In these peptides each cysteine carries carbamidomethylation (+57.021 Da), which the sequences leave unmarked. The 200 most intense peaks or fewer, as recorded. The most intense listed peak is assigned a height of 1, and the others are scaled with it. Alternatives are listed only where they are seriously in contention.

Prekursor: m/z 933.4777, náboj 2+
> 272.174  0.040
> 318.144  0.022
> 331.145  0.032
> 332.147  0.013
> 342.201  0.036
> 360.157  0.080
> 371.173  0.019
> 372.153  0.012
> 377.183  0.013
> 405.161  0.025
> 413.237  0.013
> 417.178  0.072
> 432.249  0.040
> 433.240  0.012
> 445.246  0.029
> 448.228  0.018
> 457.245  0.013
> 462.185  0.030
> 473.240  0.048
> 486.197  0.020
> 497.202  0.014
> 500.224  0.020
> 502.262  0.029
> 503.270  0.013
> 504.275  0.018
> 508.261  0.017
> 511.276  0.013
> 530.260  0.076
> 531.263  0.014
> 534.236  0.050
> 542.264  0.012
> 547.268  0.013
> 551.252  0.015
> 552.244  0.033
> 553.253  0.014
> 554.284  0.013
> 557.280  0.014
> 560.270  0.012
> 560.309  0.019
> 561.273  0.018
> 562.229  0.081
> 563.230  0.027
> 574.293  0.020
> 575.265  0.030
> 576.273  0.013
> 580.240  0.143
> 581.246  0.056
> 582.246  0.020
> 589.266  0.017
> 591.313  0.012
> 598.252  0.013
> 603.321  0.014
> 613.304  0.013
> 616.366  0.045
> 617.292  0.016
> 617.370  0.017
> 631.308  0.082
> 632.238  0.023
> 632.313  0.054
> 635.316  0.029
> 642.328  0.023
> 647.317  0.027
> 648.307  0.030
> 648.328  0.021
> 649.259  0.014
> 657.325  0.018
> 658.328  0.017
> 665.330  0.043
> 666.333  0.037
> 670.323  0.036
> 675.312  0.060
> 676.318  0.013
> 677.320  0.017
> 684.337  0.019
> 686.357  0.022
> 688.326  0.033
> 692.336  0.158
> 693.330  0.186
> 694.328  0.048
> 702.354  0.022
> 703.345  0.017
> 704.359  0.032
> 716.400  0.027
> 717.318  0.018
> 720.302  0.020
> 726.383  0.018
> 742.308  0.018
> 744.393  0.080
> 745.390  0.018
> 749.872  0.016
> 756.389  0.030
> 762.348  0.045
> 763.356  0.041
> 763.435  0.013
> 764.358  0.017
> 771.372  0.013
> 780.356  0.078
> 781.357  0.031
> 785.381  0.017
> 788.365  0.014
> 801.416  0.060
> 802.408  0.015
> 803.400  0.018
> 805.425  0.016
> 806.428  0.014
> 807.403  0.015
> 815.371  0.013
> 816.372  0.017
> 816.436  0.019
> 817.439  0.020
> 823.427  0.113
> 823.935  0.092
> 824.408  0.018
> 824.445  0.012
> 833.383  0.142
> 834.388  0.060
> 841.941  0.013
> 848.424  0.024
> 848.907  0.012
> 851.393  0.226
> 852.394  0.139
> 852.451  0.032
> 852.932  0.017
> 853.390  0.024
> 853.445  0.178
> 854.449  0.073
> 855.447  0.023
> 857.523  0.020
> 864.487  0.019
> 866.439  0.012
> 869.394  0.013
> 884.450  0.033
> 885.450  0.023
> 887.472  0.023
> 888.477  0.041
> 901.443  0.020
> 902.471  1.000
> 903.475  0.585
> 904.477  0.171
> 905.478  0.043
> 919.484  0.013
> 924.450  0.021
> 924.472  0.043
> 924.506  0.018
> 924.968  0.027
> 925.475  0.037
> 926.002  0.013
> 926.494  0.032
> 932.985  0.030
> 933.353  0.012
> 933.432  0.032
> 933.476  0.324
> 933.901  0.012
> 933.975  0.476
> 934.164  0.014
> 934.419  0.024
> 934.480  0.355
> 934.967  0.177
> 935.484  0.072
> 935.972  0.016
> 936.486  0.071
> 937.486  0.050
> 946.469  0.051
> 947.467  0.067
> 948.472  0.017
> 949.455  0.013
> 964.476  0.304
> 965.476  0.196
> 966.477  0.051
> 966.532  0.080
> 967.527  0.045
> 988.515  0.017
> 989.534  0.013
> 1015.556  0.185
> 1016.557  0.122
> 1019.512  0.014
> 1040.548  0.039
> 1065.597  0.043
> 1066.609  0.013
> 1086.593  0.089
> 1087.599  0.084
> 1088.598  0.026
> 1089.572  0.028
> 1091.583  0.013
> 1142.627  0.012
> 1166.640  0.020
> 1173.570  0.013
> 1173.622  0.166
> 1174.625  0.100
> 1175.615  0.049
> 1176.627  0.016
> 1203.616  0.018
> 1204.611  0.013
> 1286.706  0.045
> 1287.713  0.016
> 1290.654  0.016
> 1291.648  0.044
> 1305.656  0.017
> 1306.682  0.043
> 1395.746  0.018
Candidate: YGPFDLSAIPIGAYEPR
Assignment confidence: high, 99%
Next best: nothing close
PTMs: none; Cleavages seen: 11 of 16; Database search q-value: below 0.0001; Precursor neutral mass: 1864.941 Da
Marked peaks:
272.17	y2
635.32	y5
692.34	y6
805.43	y7
902.47	y8
1015.56	y9
1086.59	y10
1173.62	y11
1286.71	y12
823.43	y15++
318.14	b3
580.24	b5
693.33	b6
780.36	b7
851.39	b8
964.48	b9
562.23	b5-H2O
675.31	b6-H2O
762.35	b7-H2O
833.38	b8-H2O
946.47	b9-H2O
552.24	a5
665.33	a6
936.49	a9
924.47	precursor-H2O++
933.48	precursor++
360.16	internal-PFD
417.18	internal-GPFD
473.24	internal-PFDL
502.26	internal-PIGAY
560.27	internal-PFDLS
631.31	internal-PFDLSA
503.27	internal-PIGAY isotope
563.23	b5-H2O isotope
581.25	b5 isotope
582.25	b5 2nd isotope
632.31	internal-PFDLSA isotope
666.33	a6 isotope
676.32	b6-H2O isotope
694.33	b6 isotope
763.36	b7-H2O isotope
764.36	b7-H2O 2nd isotope
781.36	b7 isotope
806.43	y7 isotope
823.94	y15++ isotope
834.39	b8-H2O isotope
852.39	b8 isotope
853.39	b8 2nd isotope
903.48	y8 isotope
904.48	y8 2nd isotope
905.48	y8 3rd isotope
924.97	precursor-H2O++ isotope
925.48	precursor-H2O++ 2nd isotope
933.98	precursor++ isotope
934.48	precursor++ 2nd isotope
937.49	a9 isotope
965.48	b9 isotope
966.48	b9 2nd isotope
1016.56	y9 isotope
1087.60	y10 isotope
1088.60	y10 2nd isotope
1174.63	y11 isotope
1287.71	y12 isotope
Apparently also in the isolation window: AILDFPDDITFPTTAVK, 2+, precursor 932.49. Ions: b4 413.24, b5 560.31, y6 616.37, y7 763.44, y8 864.49

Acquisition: Sample organism: Adineta vaga. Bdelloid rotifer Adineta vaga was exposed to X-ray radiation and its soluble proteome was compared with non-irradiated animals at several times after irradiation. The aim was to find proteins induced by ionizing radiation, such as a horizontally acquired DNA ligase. Sample conditions: material: whole animal soluble protein extract. The digestion used trypsin. The spectra were recorded on timsTOF Pro.